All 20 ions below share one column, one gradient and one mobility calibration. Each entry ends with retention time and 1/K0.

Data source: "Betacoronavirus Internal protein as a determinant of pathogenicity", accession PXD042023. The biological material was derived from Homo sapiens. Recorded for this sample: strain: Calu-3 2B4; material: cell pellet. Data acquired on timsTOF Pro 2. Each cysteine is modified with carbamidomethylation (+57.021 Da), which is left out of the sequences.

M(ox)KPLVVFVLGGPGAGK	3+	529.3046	40.4	0.771
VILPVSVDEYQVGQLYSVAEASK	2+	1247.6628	50.6	1.356
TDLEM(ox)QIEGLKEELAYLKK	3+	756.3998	47.0	0.998
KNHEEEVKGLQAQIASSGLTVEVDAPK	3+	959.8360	36.1	1.092
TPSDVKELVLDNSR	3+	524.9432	30.0	0.833
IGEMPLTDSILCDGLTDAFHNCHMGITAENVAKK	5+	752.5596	47.6	0.980
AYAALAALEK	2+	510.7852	33.2	0.849
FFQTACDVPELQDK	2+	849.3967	37.5	1.083
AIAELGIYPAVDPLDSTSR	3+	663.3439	47.8	0.867
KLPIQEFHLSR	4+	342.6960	30.2	0.714
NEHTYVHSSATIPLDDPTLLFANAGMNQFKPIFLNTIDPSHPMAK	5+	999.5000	52.1	1.170
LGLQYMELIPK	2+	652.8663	46.7	0.986
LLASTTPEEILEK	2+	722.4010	38.8	1.034
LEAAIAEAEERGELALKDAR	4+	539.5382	38.3	0.889
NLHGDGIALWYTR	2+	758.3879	36.9	1.019
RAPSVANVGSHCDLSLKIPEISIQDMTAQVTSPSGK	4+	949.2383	44.9	1.089
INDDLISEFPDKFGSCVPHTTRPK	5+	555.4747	38.6	0.846
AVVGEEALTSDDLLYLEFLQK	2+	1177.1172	54.0	1.304
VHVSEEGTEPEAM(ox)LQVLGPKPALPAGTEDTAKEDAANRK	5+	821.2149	33.3	1.035
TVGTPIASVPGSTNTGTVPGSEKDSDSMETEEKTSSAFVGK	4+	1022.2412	36.0	1.113